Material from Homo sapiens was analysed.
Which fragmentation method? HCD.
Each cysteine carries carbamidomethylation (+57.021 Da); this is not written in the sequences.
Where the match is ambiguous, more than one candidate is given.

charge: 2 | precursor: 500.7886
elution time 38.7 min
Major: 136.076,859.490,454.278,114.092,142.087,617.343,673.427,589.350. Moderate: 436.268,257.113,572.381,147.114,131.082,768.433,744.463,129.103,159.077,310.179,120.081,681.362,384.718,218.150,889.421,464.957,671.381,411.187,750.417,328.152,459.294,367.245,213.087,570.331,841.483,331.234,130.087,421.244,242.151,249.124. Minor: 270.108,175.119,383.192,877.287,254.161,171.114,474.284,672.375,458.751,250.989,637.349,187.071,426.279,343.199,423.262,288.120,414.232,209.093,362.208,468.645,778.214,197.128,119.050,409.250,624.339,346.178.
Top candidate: [Acetyl]-VDATLQIAK
Reliability: 99%
Precursor mass error: +2.6 ppm
Share of listed intensity explained: 41%
Bonds covered: 8 of 8
Species: Homo sapiens
Measured neutral mass: 999.563 Da
Ion assignments: 114.092 is a1, 129.103 is y1-H2O, 130.087 is y1-NH3, 142.087 is b1, 147.114 is y1, 218.150 is y2, 257.113 is b2, 270.108 is int(DAT-H2O), 288.120 is int(DAT), 328.152 is b3, 331.234 is y3, 343.199 is int(TLQ), 411.187 is b4-H2O, 421.244 is y8-H2O++, 459.294 is y4, 572.381 is y5, 673.427 is y6, 744.463 is y7, 841.483 is y8-H2O, 859.490 is y8